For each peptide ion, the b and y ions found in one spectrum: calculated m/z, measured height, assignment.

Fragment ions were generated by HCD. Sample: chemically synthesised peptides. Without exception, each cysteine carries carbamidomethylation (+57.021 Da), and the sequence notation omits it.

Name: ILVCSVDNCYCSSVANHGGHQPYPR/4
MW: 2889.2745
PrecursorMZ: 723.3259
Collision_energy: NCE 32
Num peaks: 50
175.119 9 y1
227.175 84 b2
272.172 18 y2
326.244 14 b3
427.717 1 y7++
435.235 1 y3
456.228 5 y8++
473.901 1 y13+++
502.911 2 y14+++
524.757 18 y9++
532.288 63 y4
556.255 5 y15+++
573.307 5 b5
581.779 13 y10++
610.609 3 y16+++
617.297 34 y11++
660.346 17 y5
663.953 4 y17+++
666.831 25 y12++
672.375 6 b6
701.967 2 y18+++
710.347 37 y13++
740.310 3 y19+++
753.863 88 y14++
773.332 1 y20+++
787.402 10 b7
797.405 7 y6
802.343 3 y21+++
833.879 100 y15++
854.427 12 y7
855.687 5 y22+++
901.445 5 b8
911.448 38 y8
915.410 44 y16++
995.426 17 y17++
1047.446 1 b19++
1048.507 16 y9
1052.447 15 y18++
1061.475 9 b9
1109.961 20 y19++
1159.495 8 y20++
1162.550 9 y10
1203.011 9 y21++
1224.539 1 b10
1233.587 14 y11
1283.026 2 y22++
1332.656 2 y12
1419.688 1 y13
1506.720 2 y14
1666.750 1 y15

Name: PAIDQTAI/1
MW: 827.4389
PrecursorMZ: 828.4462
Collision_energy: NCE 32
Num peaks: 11
132.102 3 y1
169.097 99 b2
203.139 4 y2
282.181 40 b3
304.187 5 y3
397.208 100 b4
432.245 4 y4
525.267 30 b5
547.272 2 y5
626.314 18 b6
697.352 14 b7

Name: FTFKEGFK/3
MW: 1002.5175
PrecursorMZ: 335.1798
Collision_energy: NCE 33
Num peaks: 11
147.113 84 y1
176.105 90 y3++
249.123 10 b2
294.181 33 y2
304.674 8 y5++
351.203 77 y3
378.208 16 y6++
428.732 2 y7++
480.245 97 y4
608.340 100 y5
755.409 22 y6

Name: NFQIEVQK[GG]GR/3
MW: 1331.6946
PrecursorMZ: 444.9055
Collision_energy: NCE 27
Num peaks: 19
175.119 7 y1
232.140 64 y2
237.643 6 y3++
262.119 28 b2
301.672 11 y4++
351.206 28 y5++
390.177 37 b3
415.728 12 y6++
472.270 34 y7++
474.278 99 y3
503.261 17 b4
536.299 10 y8++
602.337 100 y4
609.833 12 y9++
632.304 16 b5
701.405 50 y5
731.372 2 b6
830.448 44 y6
943.532 11 y7

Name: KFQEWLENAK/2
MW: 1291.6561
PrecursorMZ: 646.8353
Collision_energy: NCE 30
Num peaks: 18
147.113 40 y1
218.150 32 y2
276.171 26 b2
332.193 40 y3
404.229 14 b3
461.235 37 y4
533.272 16 b4
573.783 9 b9++
574.320 32 y5
719.351 18 b5
760.399 49 y6
832.435 18 b6
889.441 56 y7
961.478 30 b7
1017.500 77 y8
1075.521 14 b8
1146.558 19 b9
1164.568 100 y9

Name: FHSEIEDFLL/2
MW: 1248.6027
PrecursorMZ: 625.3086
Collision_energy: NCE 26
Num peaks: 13
132.102 11 y1
245.186 17 y2
285.135 2 b2
372.167 1 b3
429.685 5 b7++
501.209 1 b4
503.219 11 b8++
559.761 2 b9++
614.293 5 b5
743.336 6 b6
858.363 42 b7
1005.431 100 b8
1118.515 19 b9

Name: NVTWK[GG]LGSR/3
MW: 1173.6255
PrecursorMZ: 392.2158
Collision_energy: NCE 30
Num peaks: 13
175.119 14 y1
214.119 17 b2
216.632 3 y4++
262.151 9 y2
315.166 5 b3
319.172 87 y3
337.701 6 y5++
430.741 11 y6++
432.257 100 y4
481.264 4 y7++
674.394 56 y5
860.474 6 y6
961.521 1 y7

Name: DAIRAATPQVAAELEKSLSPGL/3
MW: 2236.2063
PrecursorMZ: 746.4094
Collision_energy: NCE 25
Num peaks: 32
132.102 2 y1
189.123 2 y2
286.176 100 y3
373.208 34 y4
456.257 1 b4
462.749 6 b9++
512.283 13 b10++
527.294 2 b5
547.801 16 b11++
573.324 2 y6
583.320 9 b12++
598.331 5 b6
647.841 8 b13++
699.378 17 b7
701.419 6 y7
704.383 3 b14++
768.904 2 b15++
769.925 1 y15++
830.462 9 y8
876.468 4 b17++
924.490 23 b9
933.010 22 b18++
943.546 5 y9
976.526 49 b19++
1023.558 7 b10
1053.563 2 b21++
1072.589 4 y10
1094.595 4 b11
1143.626 3 y11
1165.632 2 b12
1214.663 1 y12
1294.675 2 b13

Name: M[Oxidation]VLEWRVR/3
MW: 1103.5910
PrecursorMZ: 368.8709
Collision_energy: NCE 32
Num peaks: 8
175.119 55 y1
274.187 14 y2
308.688 100 y4++
373.209 22 y5++
429.751 57 y6++
479.285 13 y7++
616.368 7 y4
745.410 4 y5